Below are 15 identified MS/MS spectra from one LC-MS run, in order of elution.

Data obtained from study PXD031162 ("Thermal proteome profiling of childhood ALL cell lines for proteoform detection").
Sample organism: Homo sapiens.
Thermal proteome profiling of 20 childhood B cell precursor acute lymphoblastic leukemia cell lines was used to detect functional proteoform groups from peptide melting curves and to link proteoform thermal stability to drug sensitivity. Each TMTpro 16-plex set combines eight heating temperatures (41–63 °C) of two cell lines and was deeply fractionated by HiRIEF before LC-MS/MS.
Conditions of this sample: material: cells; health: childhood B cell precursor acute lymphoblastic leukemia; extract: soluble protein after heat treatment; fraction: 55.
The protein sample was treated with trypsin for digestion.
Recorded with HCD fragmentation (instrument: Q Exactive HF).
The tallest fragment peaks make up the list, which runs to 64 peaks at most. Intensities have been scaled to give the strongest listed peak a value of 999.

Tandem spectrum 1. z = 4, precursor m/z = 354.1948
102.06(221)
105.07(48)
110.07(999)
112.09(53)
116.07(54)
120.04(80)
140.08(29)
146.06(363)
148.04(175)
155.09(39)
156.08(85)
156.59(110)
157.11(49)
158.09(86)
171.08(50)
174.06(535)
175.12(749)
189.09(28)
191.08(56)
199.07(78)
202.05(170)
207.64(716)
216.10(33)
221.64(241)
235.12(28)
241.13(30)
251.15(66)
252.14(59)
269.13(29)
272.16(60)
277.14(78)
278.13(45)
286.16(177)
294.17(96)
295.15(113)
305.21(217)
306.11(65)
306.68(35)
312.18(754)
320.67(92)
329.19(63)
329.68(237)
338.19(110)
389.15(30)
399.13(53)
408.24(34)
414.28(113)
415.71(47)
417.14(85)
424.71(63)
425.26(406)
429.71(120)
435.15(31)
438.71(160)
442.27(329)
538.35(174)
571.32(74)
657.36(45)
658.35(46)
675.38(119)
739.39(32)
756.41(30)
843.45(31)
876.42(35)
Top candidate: (+304.21)-HESW(+31.99)LLHR
Probability: 90%
Alternatives: none
Modifications: a TMTpro tag on the N-terminus and dioxidation on W4; Formula: C57[13C]7H97N17[15N]2O17; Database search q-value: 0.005
Assignments: y_1 = 175.12, y_2 = 312.18, y_2++ = 156.59, y_3 = 425.26, y_4 = 538.35, y_5 = 756.41, y_6 = 843.45, b_1 = 442.27, b_1++ = 221.64, b_2 = 571.32, b_2++ = 286.16, b_3 = 658.35, b_3++ = 329.68, b_4 = 876.42, b_4++ = 438.71, y_1-H2O = 157.11, y_1-NH3 = 158.09, y_2-H2O = 294.17, y_2-NH3 = 295.15, y_3-NH3 = 408.24, y_5-NH3 = 739.39, b_3-H2O++ = 320.67, b_4-H2O++ = 429.71, a_1 = 414.28, int LH = 251.15, int SW(+31.99) = 306.11, int ESW(+31.99)-H2O = 417.14, int ESW(+31.99) = 435.15, immonium E = 102.06, immonium H = 110.07, immonium R-NH3 = 112.09, cleaved tag = 305.21

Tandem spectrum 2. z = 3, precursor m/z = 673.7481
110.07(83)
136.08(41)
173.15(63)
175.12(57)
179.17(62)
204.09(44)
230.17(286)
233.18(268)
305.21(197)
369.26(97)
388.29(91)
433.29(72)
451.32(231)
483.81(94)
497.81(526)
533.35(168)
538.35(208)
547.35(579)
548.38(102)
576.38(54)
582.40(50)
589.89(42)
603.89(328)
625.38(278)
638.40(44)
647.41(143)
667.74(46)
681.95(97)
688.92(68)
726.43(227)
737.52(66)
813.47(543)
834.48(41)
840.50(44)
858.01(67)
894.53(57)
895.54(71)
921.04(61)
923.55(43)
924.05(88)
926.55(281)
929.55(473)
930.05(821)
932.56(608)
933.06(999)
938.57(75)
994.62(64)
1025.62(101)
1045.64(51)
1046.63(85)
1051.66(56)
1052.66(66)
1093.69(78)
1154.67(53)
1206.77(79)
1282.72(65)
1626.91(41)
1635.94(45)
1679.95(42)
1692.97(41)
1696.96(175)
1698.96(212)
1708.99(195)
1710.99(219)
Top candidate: (+304.21)-K(+304.21)QEVISTSSK(+304.21)
Probability: 99%
Alternatives: none
Modifications: a TMTpro tag on the N-terminus, a TMTpro tag on K1 and a TMTpro tag on K10; Formula: C70[13C]21H158N16[15N]6O27; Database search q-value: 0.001; Cleavage: one end was not made by the enzyme
Assignments: y_1 = 451.32, y_2 = 538.35, y_3 = 625.38, y_4 = 726.43, y_5 = 813.47, y_6 = 926.55, y_7 = 1025.62, y_8 = 1154.67, y_9 = 1282.72, b_1 = 737.52, b_1++ = 369.26, b_2++ = 433.29, b_3 = 994.62, b_3++ = 497.81, b_4 = 1093.69, b_4++ = 547.35, b_5 = 1206.77, b_5++ = 603.89, b_6++ = 647.41, b_6-H2O++ = 638.40, b_7-H2O++ = 688.92, p-H2O+++ = 667.74, cleaved tag = 305.21

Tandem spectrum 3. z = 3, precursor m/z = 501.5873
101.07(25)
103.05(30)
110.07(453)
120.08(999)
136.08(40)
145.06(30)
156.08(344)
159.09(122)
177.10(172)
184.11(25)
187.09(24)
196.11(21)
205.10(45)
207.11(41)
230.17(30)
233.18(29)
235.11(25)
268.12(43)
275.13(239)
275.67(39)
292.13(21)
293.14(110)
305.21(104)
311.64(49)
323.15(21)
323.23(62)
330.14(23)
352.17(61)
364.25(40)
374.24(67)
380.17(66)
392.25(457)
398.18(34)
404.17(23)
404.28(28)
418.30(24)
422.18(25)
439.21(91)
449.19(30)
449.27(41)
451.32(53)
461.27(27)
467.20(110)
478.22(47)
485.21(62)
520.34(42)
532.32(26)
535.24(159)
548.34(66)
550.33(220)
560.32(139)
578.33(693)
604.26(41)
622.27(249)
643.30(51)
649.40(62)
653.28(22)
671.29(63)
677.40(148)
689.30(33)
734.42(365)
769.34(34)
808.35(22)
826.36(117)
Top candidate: (+304.21)-SWVGFSGGQHH
Probability: 99%
Alternatives: none
Modifications: a TMTpro tag on the N-terminus; Formula: C62[13C]7H96N18[15N]2O18; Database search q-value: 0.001; Cleavage: one end was not made by the enzyme
Assignments: y_1 = 156.08, y_2 = 293.14, y_4 = 478.22, y_5 = 535.24, y_5++ = 268.12, y_6 = 622.27, y_6++ = 311.64, y_7 = 769.34, y_8 = 826.36, b_1 = 392.25, b_2 = 578.33, b_3 = 677.40, b_4 = 734.42, y_2-H2O = 275.13, y_3-NH3 = 404.17, y_6-H2O = 604.26, y_8-H2O = 808.35, b_2-H2O = 560.32, a_1 = 364.25, a_2 = 550.33, a_3 = 649.40, int SG = 145.06, int GF-CO = 177.10, int GF = 205.10, int FS-CO = 207.11, int FS = 235.11, int GFS = 292.13, int GQH = 323.15, int SGGQ = 330.14, int GGQH = 380.17, immonium Q = 101.07, immonium H = 110.07, immonium F = 120.08, immonium W = 159.09, cleaved tag = 305.21

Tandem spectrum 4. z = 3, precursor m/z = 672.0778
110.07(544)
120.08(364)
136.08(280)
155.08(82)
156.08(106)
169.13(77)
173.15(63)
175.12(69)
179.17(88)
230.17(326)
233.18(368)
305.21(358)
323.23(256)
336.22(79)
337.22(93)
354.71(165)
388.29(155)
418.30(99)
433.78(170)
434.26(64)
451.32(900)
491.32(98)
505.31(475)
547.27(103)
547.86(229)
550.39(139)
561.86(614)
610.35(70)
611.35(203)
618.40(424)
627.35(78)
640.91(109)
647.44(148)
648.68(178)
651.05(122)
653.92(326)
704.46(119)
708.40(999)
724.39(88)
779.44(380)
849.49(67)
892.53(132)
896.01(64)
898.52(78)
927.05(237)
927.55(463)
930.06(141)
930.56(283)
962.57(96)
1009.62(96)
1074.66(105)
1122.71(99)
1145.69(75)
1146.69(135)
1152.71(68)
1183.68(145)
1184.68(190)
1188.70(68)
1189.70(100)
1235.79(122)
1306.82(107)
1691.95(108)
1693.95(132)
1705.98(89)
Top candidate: (+304.21)-K(+304.21)EE(+14.02)IIAPC(+57.02)K(+304.21)
Probability: 85%
Alternatives: none
Modifications: a TMTpro tag on the N-terminus, a TMTpro tag on K1, methylation on E3, carbamidomethylation on C8 and a TMTpro tag on K9; Formula: C72[13C]21H159N15[15N]6O24S; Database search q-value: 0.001
Assignments: y_1 = 451.32, y_2 = 611.35, y_3 = 708.40, y_3++ = 354.71, y_4 = 779.44, y_5 = 892.53, b_2++ = 433.78, b_3 = 1009.62, b_3++ = 505.31, b_4 = 1122.71, b_4++ = 561.86, b_5 = 1235.79, b_5++ = 618.40, b_6 = 1306.82, b_6++ = 653.92, cleaved tag = 305.21

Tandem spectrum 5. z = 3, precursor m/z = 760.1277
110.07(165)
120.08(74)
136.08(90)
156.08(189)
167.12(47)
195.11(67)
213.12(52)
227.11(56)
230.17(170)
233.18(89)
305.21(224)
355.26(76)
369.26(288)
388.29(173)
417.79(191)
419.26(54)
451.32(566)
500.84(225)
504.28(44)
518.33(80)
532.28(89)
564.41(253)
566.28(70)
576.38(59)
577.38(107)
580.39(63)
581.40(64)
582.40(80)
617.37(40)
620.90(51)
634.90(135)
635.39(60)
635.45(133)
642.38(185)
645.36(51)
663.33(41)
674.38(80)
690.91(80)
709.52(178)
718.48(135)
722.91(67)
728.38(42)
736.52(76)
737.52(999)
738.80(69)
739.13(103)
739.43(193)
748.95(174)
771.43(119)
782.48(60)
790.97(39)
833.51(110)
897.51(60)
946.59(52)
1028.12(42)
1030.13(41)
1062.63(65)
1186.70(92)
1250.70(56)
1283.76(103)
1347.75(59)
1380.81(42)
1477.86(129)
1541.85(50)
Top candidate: (+304.21)-K(+304.21)PPPPE(+14.02)LDM(+15.99)AIK(+304.21)
Probability: 85%
Alternatives: none
Modifications: a TMTpro tag on the N-terminus, a TMTpro tag on K1, methylation on E6, oxidation on M9 and a TMTpro tag on K12; Formula: C86[13C]21H179N17[15N]6O27S; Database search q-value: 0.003
Assignments: y_1 = 451.32, y_2 = 564.41, y_3 = 635.45, y_4 = 782.48, y_5 = 897.51, y_8 = 1250.70, y_9 = 1347.75, y_9++ = 674.38, y_10++ = 722.91, y_11 = 1541.85, y_11++ = 771.43, b_1 = 737.52, b_1++ = 369.26, b_2++ = 417.79, b_6++ = 634.90, b_8++ = 748.95, y_4-CH4SO = 718.48, y_5-CH4SO = 833.51, y_6-CH4SO = 946.59, y_8-CH4SO = 1186.70, y_9-CH4SO = 1283.76, y_9-CH4SO++ = 642.38, y_10-CH4SO = 1380.81, y_10-CH4SO++ = 690.91, y_11-CH4SO = 1477.86, y_11-CH4SO++ = 739.43, a_1 = 709.52, p-CH4SO+++ = 738.80, int PP-CO = 167.12, int PP = 195.11, int PPPPE(+14.02) = 532.28, int PPE(+14.02)LD = 566.28, int PPPPE(+14.02)L = 645.36, int PPPE(+14.02)LD = 663.33, cleaved tag = 305.21, p-CH4SO+++ M+1 = 739.13

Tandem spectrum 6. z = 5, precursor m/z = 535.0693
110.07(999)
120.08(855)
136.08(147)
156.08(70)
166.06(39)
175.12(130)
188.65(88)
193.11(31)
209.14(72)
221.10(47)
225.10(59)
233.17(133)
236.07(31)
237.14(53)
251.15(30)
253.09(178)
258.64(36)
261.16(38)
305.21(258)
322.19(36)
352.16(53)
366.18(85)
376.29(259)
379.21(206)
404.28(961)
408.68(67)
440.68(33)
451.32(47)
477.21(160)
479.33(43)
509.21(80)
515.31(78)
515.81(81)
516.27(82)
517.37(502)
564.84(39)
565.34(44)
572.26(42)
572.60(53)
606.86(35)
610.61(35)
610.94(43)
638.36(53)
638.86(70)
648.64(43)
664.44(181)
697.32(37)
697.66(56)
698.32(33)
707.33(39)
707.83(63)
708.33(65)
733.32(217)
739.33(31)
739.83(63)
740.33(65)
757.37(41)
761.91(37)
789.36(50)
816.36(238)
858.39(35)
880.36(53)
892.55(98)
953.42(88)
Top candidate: (+304.21)-VLFLDHVM(+15.99)YTIHMGC(+57.02)HGYR as its M+2 isotope
Probability: 99%
Alternatives: none
Modifications: a TMTpro tag on the N-terminus, oxidation on M8 and carbamidomethylation on C15; Formula: C114[13C]7H182N30[15N]2O30S3; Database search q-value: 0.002
Assignments: y_1 = 175.12, y_7 = 880.36, y_7++ = 440.68, y_8++ = 509.21, b_1 = 404.28, b_2 = 517.37, b_3 = 664.44, b_5 = 892.55, b_6++ = 515.31, b_7++ = 564.84, b_8++ = 638.36, a_1 = 376.29, int HV-CO = 209.14, int DH-CO = 225.10, int LF-CO = 233.17, int HV = 237.14, int IH = 251.15, int DH = 253.09, int LF = 261.16, int DHV = 352.16, int LDH = 366.18, immonium H = 110.07, immonium F = 120.08, immonium Y = 136.08, cleaved tag = 305.21, b_6++ M+1 = 515.81, b_7++ M+1 = 565.34, b_8++ M+1 = 638.86

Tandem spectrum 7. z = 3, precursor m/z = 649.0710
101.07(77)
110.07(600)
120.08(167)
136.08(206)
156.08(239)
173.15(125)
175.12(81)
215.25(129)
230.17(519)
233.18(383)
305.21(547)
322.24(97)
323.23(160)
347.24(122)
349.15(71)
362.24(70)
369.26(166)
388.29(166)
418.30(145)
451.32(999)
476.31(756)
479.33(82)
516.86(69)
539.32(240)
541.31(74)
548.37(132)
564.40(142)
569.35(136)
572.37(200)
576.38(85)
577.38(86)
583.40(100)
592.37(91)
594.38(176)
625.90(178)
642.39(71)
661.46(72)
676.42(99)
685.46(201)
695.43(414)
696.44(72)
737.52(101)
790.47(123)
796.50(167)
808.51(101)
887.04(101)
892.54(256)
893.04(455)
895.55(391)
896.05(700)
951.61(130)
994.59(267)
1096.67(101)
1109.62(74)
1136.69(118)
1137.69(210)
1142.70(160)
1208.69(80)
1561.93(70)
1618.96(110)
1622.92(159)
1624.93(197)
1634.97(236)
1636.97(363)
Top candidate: (+304.21)-K(+304.21)VDWLTE(+14.02)K(+304.21)
Probability: 90%
Alternatives: none
Modifications: a TMTpro tag on the N-terminus, a TMTpro tag on K1, methylation on E7 and a TMTpro tag on K8; Formula: C72[13C]21H152N14[15N]6O23; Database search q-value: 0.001
Assignments: y_1 = 451.32, y_2 = 594.38, y_3 = 695.43, y_4 = 808.51, y_5 = 994.59, y_6 = 1109.62, y_7 = 1208.69, b_1 = 737.52, b_1++ = 369.26, b_3 = 951.61, b_3++ = 476.31, b_4 = 1137.69, b_4++ = 569.35, b_5++ = 625.90, b_6++ = 676.42, cleaved tag = 305.21

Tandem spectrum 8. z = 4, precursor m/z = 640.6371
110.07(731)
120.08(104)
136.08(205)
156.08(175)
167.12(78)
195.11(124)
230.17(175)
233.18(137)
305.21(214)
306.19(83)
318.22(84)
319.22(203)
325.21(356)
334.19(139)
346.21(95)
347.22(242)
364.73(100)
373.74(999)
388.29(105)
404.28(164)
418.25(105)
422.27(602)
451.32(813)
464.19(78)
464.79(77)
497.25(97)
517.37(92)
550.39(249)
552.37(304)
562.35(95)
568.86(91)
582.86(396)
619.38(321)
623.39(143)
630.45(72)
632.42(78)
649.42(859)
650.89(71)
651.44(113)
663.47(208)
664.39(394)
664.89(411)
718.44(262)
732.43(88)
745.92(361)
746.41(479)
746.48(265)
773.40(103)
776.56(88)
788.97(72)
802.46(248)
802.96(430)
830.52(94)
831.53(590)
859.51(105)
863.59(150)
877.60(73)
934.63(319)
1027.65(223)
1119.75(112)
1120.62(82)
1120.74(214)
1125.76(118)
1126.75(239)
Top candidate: K(+304.21)ADVIPVHYYLIPPPTK(+304.21)
Probability: 98%
Alternatives: none
Modifications: a TMTpro tag on K1 and a TMTpro tag on K17; Formula: C111[13C]14H197N23[15N]4O29; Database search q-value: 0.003
Assignments: y_1 = 451.32, y_2 = 552.37, y_3 = 649.42, y_3++ = 325.21, y_4 = 746.48, y_4++ = 373.74, y_5++ = 422.27, b_3 = 619.38, b_4 = 718.44, b_5 = 831.53, b_6++ = 464.79, b_7 = 1027.65, b_8++ = 582.86, b_9++ = 664.39, b_10++ = 745.92, b_11++ = 802.46, y_4-H2O++ = 364.73, int PP-CO = 167.12, int PP = 195.11, int PVH = 334.19, int HYY = 464.19, int PVHY = 497.25, int PVHYYL = 773.40, immonium H = 110.07, immonium Y = 136.08, cleaved tag = 305.21, b_9++ M+1 = 664.89, b_11++ M+1 = 802.96

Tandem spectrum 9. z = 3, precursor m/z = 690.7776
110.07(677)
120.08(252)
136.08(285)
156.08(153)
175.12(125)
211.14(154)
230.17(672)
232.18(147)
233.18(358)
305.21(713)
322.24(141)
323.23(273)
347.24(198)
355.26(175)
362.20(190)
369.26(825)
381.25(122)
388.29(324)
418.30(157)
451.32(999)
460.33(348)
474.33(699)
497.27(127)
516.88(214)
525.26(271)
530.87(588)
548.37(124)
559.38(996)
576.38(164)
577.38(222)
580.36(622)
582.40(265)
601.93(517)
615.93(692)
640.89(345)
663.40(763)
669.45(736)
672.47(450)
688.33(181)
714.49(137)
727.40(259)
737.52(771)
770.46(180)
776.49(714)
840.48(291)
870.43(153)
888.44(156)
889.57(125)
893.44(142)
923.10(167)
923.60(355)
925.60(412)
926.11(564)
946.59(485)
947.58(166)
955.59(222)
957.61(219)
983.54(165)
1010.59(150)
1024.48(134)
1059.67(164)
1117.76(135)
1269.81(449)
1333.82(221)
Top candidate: (+304.21)-K(+304.21)PIIGILM(+15.99)Q(+0.98)K(+304.21)
Probability: 99%
Alternatives: none
Modifications: a TMTpro tag on the N-terminus, a TMTpro tag on K1, oxidation on M8, deamidation on Q9 and a TMTpro tag on K10; Formula: C77[13C]21H171N15[15N]6O23S; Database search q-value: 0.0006
Assignments: y_1 = 451.32, y_2 = 580.36, y_3 = 727.40, y_4 = 840.48, y_6 = 1010.59, y_9 = 1333.82, b_1 = 737.52, b_1++ = 369.26, b_3++ = 474.33, b_4++ = 530.87, b_5 = 1117.76, b_5++ = 559.38, b_6++ = 615.93, b_7++ = 672.47, y_3-CH4SO = 663.40, y_4-CH4SO = 776.49, y_5-CH4SO = 889.57, y_6-CH4SO = 946.59, y_7-CH4SO = 1059.67, y_9-CH4SO = 1269.81, p-CH4SO+++ = 669.45, int PIIG = 381.25, cleaved tag = 305.21

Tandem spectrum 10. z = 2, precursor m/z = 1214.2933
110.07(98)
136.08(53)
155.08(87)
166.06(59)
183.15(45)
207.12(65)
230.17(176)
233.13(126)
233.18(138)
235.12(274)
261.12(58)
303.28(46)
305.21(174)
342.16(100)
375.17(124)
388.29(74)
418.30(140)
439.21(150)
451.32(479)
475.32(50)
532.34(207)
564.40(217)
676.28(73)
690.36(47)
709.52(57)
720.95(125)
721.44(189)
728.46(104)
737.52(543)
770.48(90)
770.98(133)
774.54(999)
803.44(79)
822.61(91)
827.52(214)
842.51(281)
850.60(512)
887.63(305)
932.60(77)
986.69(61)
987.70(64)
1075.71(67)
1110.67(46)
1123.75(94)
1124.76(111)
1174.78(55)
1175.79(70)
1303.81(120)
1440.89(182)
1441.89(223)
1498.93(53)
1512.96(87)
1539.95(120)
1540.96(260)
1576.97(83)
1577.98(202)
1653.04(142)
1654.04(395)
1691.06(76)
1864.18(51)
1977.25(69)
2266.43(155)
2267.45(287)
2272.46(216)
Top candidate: (+304.21)-K(+304.21)LPQVEHVLPLLK(+304.21) as its M+1 isotope
Probability: 99%
Alternatives: none
Modifications: a TMTpro tag on the N-terminus, a TMTpro tag on K1 and a TMTpro tag on K13; Formula: C96[13C]21H199N21[15N]6O26; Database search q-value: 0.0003
Assignments: y_1 = 451.32, y_2 = 564.40, y_4 = 774.54, y_5 = 887.63, y_6 = 986.69, y_7 = 1123.75, y_11 = 1576.97, b_1 = 737.52, b_2 = 850.60, b_4 = 1075.71, b_5 = 1174.78, b_6 = 1303.81, b_7 = 1440.89, b_7++ = 720.95, b_8 = 1539.95, b_8++ = 770.48, b_9 = 1653.04, a_1 = 709.52, a_2 = 822.61, int PQVEHV = 690.36, immonium H = 110.07, cleaved tag = 305.21, b_7++ M+1 = 721.44, b_8++ M+1 = 770.98, y_6 M+1 = 987.70, y_7 M+1 = 1124.76, b_5 M+1 = 1175.79, b_7 M+1 = 1441.89, b_8 M+1 = 1540.96, y_11 M+1 = 1577.98, b_9 M+1 = 1654.04

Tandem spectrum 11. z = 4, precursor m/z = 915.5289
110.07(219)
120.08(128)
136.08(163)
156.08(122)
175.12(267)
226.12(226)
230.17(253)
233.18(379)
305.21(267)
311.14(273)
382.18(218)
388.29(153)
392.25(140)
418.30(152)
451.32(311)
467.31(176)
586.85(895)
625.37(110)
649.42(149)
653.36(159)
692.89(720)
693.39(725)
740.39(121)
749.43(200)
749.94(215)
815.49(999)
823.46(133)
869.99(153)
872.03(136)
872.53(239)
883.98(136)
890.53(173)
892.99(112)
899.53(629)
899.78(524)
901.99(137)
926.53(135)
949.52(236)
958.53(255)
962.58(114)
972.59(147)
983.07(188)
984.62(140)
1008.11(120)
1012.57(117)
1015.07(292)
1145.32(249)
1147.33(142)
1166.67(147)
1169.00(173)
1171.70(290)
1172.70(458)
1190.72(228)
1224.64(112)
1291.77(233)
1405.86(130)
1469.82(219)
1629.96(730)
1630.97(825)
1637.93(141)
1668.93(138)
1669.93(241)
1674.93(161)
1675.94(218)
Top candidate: (+304.21)-SNFSK(+304.21)PDLM(+15.99)ASLLPQLTGAENVLK(+304.21)R as its M+1 isotope
Probability: 99%
Alternatives: none
Modifications: a TMTpro tag on the N-terminus, a TMTpro tag on K5, oxidation on M9 and a TMTpro tag on K24; Formula: C144[13C]21H276N36[15N]6O47S; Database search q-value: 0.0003
Assignments: y_1 = 175.12, y_5++ = 467.31, y_8 = 1190.72, y_9 = 1291.77, y_12 = 1629.96, y_12++ = 815.49, y_13++ = 872.03, b_1 = 392.25, b_3 = 653.36, b_4 = 740.39, b_5 = 1172.70, b_5++ = 586.85, b_7++ = 692.89, b_8++ = 749.43, b_11++ = 901.99, b_12++ = 958.53, b_13++ = 1015.07, b_11-H2O++ = 892.99, b_12-H2O++ = 949.52, a_3 = 625.37, int PQ = 226.12, immonium F = 120.08, cleaved tag = 305.21, b_7++ M+1 = 693.39, b_8++ M+1 = 749.94, y_13++ M+1 = 872.53, y_12 M+1 = 1630.97

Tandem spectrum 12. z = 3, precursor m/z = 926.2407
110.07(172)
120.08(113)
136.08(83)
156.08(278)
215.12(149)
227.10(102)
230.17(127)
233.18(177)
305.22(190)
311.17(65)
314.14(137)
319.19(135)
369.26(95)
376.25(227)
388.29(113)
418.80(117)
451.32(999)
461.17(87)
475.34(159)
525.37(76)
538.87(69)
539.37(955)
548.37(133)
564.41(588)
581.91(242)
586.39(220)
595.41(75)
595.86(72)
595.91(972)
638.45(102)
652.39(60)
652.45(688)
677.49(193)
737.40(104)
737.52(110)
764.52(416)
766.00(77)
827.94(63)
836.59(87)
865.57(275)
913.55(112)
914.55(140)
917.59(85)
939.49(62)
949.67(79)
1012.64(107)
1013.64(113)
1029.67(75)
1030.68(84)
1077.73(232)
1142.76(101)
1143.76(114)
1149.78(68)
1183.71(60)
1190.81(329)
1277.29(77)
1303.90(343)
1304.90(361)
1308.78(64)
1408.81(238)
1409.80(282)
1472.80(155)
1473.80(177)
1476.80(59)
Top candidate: (+304.21)-K(+304.21)VLQIIPESM(+15.99)FTSLLK(+304.21) as its M+1 isotope
Probability: 99%
Alternatives: none
Modifications: a TMTpro tag on the N-terminus, a TMTpro tag on K1, oxidation on M10 and a TMTpro tag on K16; Formula: C110[13C]21H222N22[15N]6O33S; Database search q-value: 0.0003
Assignments: y_1 = 451.32, y_2 = 564.41, y_3 = 677.49, y_4 = 764.52, y_5 = 865.57, y_6 = 1012.64, y_10 = 1472.80, b_1 = 737.52, b_1++ = 369.26, b_2 = 836.59, b_2++ = 418.80, b_3 = 949.67, b_3++ = 475.34, b_4 = 1077.73, b_4++ = 539.37, b_5 = 1190.81, b_5++ = 595.91, b_6 = 1303.90, b_6++ = 652.45, y_10-CH4SO = 1408.81, int PE = 227.10, int PES = 314.14, int PESM(+15.99) = 461.17, immonium F = 120.08, cleaved tag = 305.22, y_6 M+1 = 1013.64, b_6 M+1 = 1304.90, y_10-CH4SO M+1 = 1409.80, y_10 M+1 = 1473.80

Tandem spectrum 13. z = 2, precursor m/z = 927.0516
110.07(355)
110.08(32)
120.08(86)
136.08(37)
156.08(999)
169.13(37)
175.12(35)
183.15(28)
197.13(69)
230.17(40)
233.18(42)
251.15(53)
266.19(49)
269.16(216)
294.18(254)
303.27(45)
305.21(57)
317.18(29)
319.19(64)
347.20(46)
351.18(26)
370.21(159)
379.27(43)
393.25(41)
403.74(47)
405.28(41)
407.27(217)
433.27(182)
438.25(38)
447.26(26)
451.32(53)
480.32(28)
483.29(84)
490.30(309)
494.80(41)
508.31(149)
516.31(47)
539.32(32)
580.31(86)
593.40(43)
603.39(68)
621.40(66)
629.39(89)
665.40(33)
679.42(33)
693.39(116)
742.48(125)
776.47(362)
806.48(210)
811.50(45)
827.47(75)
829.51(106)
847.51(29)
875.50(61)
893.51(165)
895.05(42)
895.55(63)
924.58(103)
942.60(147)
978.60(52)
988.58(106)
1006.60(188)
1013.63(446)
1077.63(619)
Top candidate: (+304.21)-QM(+15.99)LISLAPPVLTLH
Probability: 99%
Alternatives: none
Modifications: a TMTpro tag on the N-terminus and oxidation on M2; Formula: C79[13C]7H146N18[15N]2O22S; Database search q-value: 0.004; Cleavage: one end was not made by the enzyme
Assignments: y_1 = 156.08, y_2 = 269.16, y_3 = 370.21, y_4 = 483.29, y_6 = 679.42, y_7 = 776.47, y_8 = 847.51, b_1 = 433.27, b_2 = 580.31, b_3 = 693.39, b_4 = 806.48, b_5 = 893.51, b_6 = 1006.60, b_7 = 1077.63, y_2-H2O = 251.15, b_2-CH4SO = 516.31, b_3-CH4SO = 629.39, b_4-CH4SO = 742.48, b_5-CH4SO = 829.51, b_5-H2O = 875.50, b_6-CH4SO = 942.60, b_6-H2O = 988.58, b_7-CH4SO = 1013.63, a_1 = 405.28, a_3 = 665.40, a_6 = 978.60, p-CH4SO++ = 895.05, int PV-CO = 169.13, int PV = 197.13, int PPV = 294.18, int PPVL = 407.27, int PPVLT = 508.31, int PPVLTL = 621.40, immonium H = 110.07, cleaved tag = 305.21, p-CH4SO++ M+1 = 895.55

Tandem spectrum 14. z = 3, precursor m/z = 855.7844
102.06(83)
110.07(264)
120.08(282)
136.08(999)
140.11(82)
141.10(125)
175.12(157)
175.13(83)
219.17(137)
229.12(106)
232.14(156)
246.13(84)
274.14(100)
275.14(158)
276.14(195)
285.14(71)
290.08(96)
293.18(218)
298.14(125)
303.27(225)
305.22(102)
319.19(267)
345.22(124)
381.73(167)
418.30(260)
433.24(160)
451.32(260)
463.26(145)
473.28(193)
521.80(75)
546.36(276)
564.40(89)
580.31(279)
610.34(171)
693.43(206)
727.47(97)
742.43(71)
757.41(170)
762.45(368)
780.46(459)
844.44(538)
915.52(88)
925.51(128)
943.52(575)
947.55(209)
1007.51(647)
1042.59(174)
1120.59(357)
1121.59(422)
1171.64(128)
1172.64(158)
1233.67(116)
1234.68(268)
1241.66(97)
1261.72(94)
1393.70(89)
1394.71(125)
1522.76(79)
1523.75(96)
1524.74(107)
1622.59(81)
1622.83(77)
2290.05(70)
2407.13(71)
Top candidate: (+304.21)-LQFSYVEC(+57.02)LLYSFHQLGR as its M+1 isotope
Probability: 99%
Alternatives: none
Modifications: a TMTpro tag on the N-terminus and carbamidomethylation on C8; Formula: C113[13C]7H179N27[15N]2O31S; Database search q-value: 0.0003
Assignments: y_1 = 175.12, y_2 = 232.14, y_3 = 345.22, y_4 = 473.28, y_5 = 610.34, y_6 = 757.41, y_7 = 844.44, y_8 = 1007.51, y_9 = 1120.59, y_10 = 1233.67, y_11 = 1393.70, y_12 = 1522.76, b_1 = 418.30, b_2 = 546.36, b_3 = 693.43, b_4 = 780.46, b_5 = 943.52, b_6 = 1042.59, b_7 = 1171.64, b_4-H2O = 762.45, b_5-H2O = 925.51, a_5 = 915.52, int VE = 229.12, int FH = 285.14, int EC(+57.02) = 290.08, immonium E = 102.06, immonium H = 110.07, immonium F = 120.08, immonium Y = 136.08, cleaved tag = 305.22, y_9 M+1 = 1121.59, b_7 M+1 = 1172.64, y_10 M+1 = 1234.68, y_11 M+1 = 1394.71, y_12 M+1 = 1523.75, y_12 M+2 = 1524.74

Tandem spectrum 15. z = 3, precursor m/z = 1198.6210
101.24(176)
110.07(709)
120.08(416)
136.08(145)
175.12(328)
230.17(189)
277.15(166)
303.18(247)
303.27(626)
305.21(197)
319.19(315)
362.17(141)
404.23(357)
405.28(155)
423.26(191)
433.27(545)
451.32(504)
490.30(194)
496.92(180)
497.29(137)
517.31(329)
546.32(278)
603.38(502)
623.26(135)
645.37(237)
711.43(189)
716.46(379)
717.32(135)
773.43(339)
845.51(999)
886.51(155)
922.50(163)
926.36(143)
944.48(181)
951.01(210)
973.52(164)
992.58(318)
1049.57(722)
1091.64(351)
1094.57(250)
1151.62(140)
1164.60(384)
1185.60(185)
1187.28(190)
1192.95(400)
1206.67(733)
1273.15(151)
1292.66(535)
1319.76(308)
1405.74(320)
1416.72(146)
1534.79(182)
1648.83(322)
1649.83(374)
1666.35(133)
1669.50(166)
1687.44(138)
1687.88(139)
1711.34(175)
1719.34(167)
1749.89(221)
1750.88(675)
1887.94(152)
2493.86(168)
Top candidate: (+304.21)-QGLLEFVDITATNHTN(+0.98)EIQDYLQQLTGAR
Probability: 85%
Alternatives: none
Modifications: a TMTpro tag on the N-terminus and deamidation on N16; Formula: C151[13C]7H250N40[15N]2O53; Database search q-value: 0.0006
Assignments: y_1 = 175.12, y_3 = 303.18, y_4 = 404.23, y_5 = 517.31, y_6 = 645.37, y_7 = 773.43, y_8 = 886.51, y_9 = 1049.57, y_10 = 1164.60, y_11 = 1292.66, y_12 = 1405.74, y_13 = 1534.79, y_14 = 1649.83, y_15 = 1750.88, y_16 = 1887.94, y_16++ = 944.48, b_1 = 433.27, b_2 = 490.30, b_3 = 603.38, b_4 = 716.46, b_5 = 845.51, b_6 = 992.58, b_7 = 1091.64, b_8 = 1206.67, b_9 = 1319.76, b_14++ = 922.50, b_20++ = 1273.15, y_21-H2O++ = 1185.60, b_27-NH3++ = 1666.35, a_1 = 405.28, p-NH3+++ = 1192.95, int FVD = 362.17, immonium H = 110.07, immonium F = 120.08, immonium Y = 136.08, cleaved tag = 305.21